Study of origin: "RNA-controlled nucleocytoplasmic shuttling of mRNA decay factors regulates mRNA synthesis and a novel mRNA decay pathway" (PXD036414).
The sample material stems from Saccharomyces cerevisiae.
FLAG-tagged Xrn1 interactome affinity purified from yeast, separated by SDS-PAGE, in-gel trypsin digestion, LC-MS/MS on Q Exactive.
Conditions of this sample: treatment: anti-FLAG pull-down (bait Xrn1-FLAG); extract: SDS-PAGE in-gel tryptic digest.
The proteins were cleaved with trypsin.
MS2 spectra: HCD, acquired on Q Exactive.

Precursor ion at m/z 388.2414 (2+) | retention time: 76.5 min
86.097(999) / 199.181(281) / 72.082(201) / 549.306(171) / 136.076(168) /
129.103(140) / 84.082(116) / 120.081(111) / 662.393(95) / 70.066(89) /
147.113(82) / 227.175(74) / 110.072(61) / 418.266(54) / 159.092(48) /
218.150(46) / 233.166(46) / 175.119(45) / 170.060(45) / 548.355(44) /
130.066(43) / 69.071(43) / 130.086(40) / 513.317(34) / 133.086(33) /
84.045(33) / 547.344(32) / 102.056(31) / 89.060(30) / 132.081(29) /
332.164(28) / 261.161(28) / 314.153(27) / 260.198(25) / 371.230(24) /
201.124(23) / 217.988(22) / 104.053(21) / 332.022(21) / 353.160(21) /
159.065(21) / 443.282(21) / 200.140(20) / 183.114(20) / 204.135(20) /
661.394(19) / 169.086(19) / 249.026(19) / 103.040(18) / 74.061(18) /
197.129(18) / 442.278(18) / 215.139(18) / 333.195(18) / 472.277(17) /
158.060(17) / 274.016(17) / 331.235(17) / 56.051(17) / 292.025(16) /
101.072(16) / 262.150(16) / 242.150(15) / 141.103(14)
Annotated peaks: 84.082: Imm-K-NH3, 86.097: Imm-L/I, 104.053: Imm-M, 129.103: y1-H2O, 130.086: y1-NH3, 147.113: y1, 199.181: a2, 200.140: y2-H2O, 201.124: y2-NH3, 218.150: y2, 227.175: b2, 314.153: LMS-H2O internal, 331.235: y3, 332.164: LMS internal, 418.266: y4, 549.306: y5, 662.393: y6
Shortlist:
* ILMSLAK	0.99
Modified residues: none
Elemental formula: C35H66N8O9S
Calculated monoisotopic mass: 774.4673 Da
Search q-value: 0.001
Protein's organism: Saccharomyces cerevisiae
Neutral mass: 774.468 Da
Order not fixed by the main ion series: none